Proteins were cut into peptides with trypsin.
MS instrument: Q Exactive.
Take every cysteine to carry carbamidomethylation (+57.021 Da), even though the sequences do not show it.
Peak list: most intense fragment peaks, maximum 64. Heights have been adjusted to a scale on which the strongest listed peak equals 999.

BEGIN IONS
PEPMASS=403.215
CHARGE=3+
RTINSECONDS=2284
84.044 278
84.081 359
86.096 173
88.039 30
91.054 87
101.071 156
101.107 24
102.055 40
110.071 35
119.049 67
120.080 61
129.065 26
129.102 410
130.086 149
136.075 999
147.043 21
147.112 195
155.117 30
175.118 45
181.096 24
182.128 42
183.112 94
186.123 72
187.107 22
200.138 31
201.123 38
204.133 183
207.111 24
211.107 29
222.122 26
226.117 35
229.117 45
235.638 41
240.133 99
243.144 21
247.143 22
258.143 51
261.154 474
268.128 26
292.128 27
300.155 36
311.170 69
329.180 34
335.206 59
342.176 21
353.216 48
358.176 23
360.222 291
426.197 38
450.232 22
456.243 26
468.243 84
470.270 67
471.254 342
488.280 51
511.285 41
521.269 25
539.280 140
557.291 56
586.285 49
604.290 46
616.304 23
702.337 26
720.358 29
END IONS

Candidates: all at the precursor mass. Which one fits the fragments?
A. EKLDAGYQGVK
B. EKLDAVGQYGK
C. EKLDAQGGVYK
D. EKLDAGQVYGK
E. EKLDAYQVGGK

E, which is EKLDAYQVGGK.

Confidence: very high
Marked peaks: 84.044 [imm. E-H2O], 84.081 [imm. K-NH3], 86.096 [imm. L/I], 88.039 [imm. D], 101.071 [imm. Q], 101.107 [imm. K], 102.055 [a1], 129.102 [y1-H2O], 130.086 [y1-NH3], 136.075 [imm. Y], 147.112 [y1], 186.123 [y2-H2O], 187.107 [y2-NH3], 201.123 [internal-LD-CO], 204.133 [y2], 229.117 [internal-LD], 240.133 [b2-H2O], 243.144 [y3-H2O], 258.143 [b2], 261.154 [y3], 292.128 [internal-YQ], 300.155 [internal-LDA], 342.176 [internal-QVGG], 353.216 [b3-H2O], 360.222 [y4], 468.243 [b4-H2O], 471.254 [y5-NH3], 488.280 [y5], 539.280 [b5-H2O], 557.291 [b5], 702.337 [b6-H2O], 720.358 [b6]